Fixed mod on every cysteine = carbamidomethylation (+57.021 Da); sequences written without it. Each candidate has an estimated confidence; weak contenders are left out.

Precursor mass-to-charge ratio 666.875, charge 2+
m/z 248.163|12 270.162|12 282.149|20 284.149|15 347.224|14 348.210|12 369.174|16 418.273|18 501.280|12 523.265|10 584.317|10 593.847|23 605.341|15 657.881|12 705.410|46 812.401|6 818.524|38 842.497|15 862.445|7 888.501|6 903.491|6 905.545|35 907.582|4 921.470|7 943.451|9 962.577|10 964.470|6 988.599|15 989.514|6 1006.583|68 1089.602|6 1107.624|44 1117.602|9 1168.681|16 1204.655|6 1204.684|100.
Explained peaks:
y2: 248.163
y3: 347.224
y4: 418.273
y12-H2O(2+): 593.847
y7: 705.410
y9-NH3: 888.501
y9: 905.545
y10: 1006.583
y11-H2O: 1089.602
y11: 1107.624
y12: 1204.684
Hits:
1. GAPTTSLTSVAVTK (high, 99%)
Chemical formula: C57H101N15O21
Explained intensity: 56%
Neutral mass: 1331.735 Da
Order taken from the database: G1-A2, S6-L7, T8-V10, T13-K14

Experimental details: Source organism: Xenopus laevis. The study asks which chromatin-bound and nuclear proteins interact with Polo-like kinase 1 during unperturbed DNA replication in Xenopus egg extracts. Sperm nuclei replicated in extract for 15 or 60 minutes were cross-linked, their chromatin was sheared, and it was immunoprecipitated with anti-Plk1 or pre-immune control serum before shotgun proteomics. Formaldehyde cross-linked nuclei, sonication, immunoprecipitation with anti-Plk1 or pre-immune serum on protein A Sepharose, short SDS-PAGE, in-gel trypsin digestion; nanoRSLC C18 75 cm, 180 min gradient, TripleTOF 4600, DDA top 20 CID. Experimental condition: material: chromatin immunoprecipitate from sperm nuclei replicated in egg extract; extract: formaldehyde cross-linked chromatin immunoprecipitation, in-gel tryptic digest. Peptides were produced with trypsin as the protease. Mass spectrometer: TripleTOF 4600.